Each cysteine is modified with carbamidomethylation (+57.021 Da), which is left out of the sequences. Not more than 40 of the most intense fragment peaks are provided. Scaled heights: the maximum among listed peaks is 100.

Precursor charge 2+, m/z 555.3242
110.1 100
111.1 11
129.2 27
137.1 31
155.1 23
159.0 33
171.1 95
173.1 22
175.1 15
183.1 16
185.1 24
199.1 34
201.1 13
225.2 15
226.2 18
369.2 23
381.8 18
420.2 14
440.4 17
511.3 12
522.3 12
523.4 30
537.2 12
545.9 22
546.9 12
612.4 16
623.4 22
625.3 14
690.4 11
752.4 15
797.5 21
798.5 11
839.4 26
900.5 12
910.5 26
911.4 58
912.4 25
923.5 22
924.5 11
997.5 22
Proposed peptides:
#1 VVNGQTATIAK[Label:13C(6)15N(2)], confident, 99%
PTMs: a heavy SILAC label on K11
Monoisotopic mass: 1108.6332 Da
Mass error: +0.6 ppm
Matched intensity: 38%
Bond coverage: 7 of 10
Species: Homo sapiens
Order taken from the database: G4-Q5, T8-I9
Peaks accounted for:
- y1, 155.1
- y2, 226.2
- y4, 440.4
- y5, 511.3
- y6, 612.4
- y8, 797.5
- y9, 911.4
- b2, 199.1
- y1-H2O, 137.1
- a2, 171.1
- y8 isotope, 798.5
- y9 isotope, 912.4

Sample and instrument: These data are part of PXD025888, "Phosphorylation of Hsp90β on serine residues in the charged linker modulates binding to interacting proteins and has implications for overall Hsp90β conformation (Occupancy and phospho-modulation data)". The sample analysed here came from Homo sapiens. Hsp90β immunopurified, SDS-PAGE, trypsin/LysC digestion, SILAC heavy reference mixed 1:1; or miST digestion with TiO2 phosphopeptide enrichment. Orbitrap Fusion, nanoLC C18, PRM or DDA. Spectrometer: Orbitrap Fusion. Fragments were measured at unit resolution, so match them within 0.5 m/z.